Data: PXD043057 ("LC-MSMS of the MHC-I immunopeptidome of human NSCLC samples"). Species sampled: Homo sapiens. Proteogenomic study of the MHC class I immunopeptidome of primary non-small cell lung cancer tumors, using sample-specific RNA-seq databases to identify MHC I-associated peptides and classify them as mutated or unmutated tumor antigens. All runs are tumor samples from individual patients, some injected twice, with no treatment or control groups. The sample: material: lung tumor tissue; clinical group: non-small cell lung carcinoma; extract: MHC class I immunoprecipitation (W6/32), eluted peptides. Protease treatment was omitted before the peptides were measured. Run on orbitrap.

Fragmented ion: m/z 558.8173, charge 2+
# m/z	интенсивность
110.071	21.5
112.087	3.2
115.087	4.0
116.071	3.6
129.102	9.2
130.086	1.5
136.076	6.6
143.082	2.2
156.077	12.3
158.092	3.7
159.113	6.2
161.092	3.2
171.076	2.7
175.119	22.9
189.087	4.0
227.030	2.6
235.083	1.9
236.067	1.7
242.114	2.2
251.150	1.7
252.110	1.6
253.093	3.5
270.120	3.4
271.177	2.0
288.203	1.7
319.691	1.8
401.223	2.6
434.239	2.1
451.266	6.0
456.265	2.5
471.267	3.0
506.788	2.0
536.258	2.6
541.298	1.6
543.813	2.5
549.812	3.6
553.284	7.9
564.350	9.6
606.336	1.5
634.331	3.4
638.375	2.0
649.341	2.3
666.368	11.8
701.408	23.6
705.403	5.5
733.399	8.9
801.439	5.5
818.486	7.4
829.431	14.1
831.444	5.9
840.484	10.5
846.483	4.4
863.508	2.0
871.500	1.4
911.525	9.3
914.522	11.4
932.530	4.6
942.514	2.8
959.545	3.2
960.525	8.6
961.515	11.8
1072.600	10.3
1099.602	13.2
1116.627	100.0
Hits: {"STARHLYLR": 0.99}
Calculated mass: 1115.6200 Da; Mass error: +0.1 ppm; Explained intensity: 66%; Backbone bonds with an ion: 6 of 8; Neutral mass: 1115.620 Da; Stretches of unproven order: S1-T2, A3-R4
Fragment assignments:
* 1116.627 = prec
* 701.408 = y5
* 175.119 = y1
* 110.071 = H immonium
* 829.431 = b7
* 666.368 = b6
* 914.522 = a8
* 840.484 = y6-NH3
* 564.350 = y4
* 911.525 = y7-NH3
* 553.284 = b5
* 136.076 = Y immonium
* 451.266 = y3
* 801.439 = a7
* 189.087 = b2
* 158.092 = y1-NH3
* 549.812 = prec-H2O²⁺
* 112.087 = R-NH3 immonium
* 161.092 = a2
* 942.514 = b8
* 171.076 = b2-H2O
* 536.258 = b5-NH3
* 456.265 = y7-NH3²⁺
* 649.341 = b6-NH3
* 242.114 = b3-H2O
* 434.239 = y3-NH3
* 506.788 = y8-NH3²⁺
* 271.177 = y2-NH3
* 638.375 = a6
* 288.203 = y2